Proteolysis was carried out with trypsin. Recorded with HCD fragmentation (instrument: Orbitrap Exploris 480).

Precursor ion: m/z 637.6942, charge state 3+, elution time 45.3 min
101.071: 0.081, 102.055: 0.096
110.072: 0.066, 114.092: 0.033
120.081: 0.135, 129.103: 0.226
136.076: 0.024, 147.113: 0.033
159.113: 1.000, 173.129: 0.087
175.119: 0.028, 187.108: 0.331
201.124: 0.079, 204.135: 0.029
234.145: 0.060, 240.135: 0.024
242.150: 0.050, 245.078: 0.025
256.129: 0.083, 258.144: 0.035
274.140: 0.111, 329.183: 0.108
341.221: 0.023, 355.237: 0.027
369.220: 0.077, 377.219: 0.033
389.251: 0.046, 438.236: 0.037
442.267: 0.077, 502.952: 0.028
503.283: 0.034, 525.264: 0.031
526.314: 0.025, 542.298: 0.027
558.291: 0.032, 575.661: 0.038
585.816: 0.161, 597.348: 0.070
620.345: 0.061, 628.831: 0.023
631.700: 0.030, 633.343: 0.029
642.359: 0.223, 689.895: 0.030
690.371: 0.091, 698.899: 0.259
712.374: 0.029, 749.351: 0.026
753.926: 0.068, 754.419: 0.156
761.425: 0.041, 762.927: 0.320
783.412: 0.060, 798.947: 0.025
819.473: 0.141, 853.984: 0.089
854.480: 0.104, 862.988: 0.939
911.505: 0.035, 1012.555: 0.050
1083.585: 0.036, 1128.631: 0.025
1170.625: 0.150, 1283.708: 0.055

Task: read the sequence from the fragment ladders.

Precursor m/z 637.6942, charge 3+, neutral mass 1910.061 Da.

The y series is read from the C-terminus and starts from water plus a proton (19.018):
y1 147.113: +128.095 = K
y2 204.135: +57.022 = G
y4 389.251: +185.116 = possibly G + K (order not shown)
y5 526.314: +137.063 = H
y6 597.348: +71.034 = A
y7 712.374: +115.026 = D
y8 783.412: +71.038 = A
y9 911.505: +128.093 = K
y10 1012.555: +101.050 = T
y11 1083.585: +71.030 = A
y12 1170.625: +87.040 = S
y13 1283.708: +113.083 = L/I
Subtracting the last y ion from MH+: 627.36 = residues left unassigned

b ladder, read from the N-terminal end, beginning with a proton (1.007):
b2 187.108: +186.101 = possibly S + V (order not shown)
b3 274.140: +87.032 = S

Joining the ladders at b 274.140 and y 1283.708: 354.23 = residues left unassigned

What the steps support is <186.101>S<354.23>LSATKADAH<185.116>GK; they leave the rest open. Mass does not tell L from I, so L stands for either.

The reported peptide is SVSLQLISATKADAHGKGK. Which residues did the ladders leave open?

186.101 Da is SV, whose residues add up to 186.100.
354.23 Da is LQL, whose residues add up to 354.227.
185.116 Da is GK, whose residues add up to 185.116.
Whole peptide: calculated 1910.059 Da, measured 1910.061.

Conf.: 0.99
Peak labels: 101.071 = imm(Q) | 110.072 = imm(H) | 129.103 = y(1)-18 | 147.113 = y(1) | 159.113 = a(2) | 173.129 = SL-28 internal | 187.108 = b(2) | 201.124 = SL internal | 204.135 = y(2) | 242.150 = LQ internal | 256.129 = b(3)-18 | 274.140 = b(3) | 329.183 = SLQ internal | 355.237 = LQL internal | 389.251 = y(4) | 442.267 = SLQL internal | 526.314 = y(5) | 542.298 = y(11)(2+) | 575.661 = y(17)(3+) | 585.816 = y(12)(2+) | 597.348 = y(6) | 642.359 = y(13)(2+) | 689.895 = y(14)-18(2+) | 698.899 = y(14)(2+) | 712.374 = y(7) | 753.926 = y(15)-18(2+) | 754.419 = y(15)-17(2+) | 762.927 = y(15)(2+) | 783.412 = y(8) | 819.473 = y(16)(2+) | 853.984 = y(17)-18(2+) | 854.480 = b(17)(2+) | 862.988 = y(17)(2+) | 911.505 = y(9) | 1012.555 = y(10) | 1083.585 = y(11) | 1170.625 = y(12) | 1283.708 = y(13)